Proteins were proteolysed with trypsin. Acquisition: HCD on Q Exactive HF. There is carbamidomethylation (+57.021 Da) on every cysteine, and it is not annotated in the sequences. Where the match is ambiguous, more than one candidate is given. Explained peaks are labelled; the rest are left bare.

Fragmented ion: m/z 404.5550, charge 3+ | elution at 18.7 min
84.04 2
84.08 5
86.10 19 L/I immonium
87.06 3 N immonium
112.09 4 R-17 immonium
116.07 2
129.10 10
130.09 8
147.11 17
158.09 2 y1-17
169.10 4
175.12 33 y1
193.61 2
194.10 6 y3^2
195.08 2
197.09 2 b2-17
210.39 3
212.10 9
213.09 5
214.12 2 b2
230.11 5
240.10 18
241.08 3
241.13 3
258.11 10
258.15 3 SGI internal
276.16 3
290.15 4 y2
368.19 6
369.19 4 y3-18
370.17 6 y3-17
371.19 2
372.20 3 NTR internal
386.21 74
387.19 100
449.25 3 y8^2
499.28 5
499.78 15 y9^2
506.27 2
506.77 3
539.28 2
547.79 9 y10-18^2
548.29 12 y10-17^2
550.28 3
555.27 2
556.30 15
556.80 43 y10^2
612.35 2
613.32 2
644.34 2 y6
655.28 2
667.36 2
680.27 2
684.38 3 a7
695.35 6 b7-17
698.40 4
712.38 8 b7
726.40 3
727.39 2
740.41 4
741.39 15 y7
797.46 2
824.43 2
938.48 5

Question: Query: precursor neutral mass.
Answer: 1210.643 Da = 3 × (m/z − 1.00728).

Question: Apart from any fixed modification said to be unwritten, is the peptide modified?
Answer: No, nothing to report.

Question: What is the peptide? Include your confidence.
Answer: VNTRPSGIPDR
Confidence: firm, 99%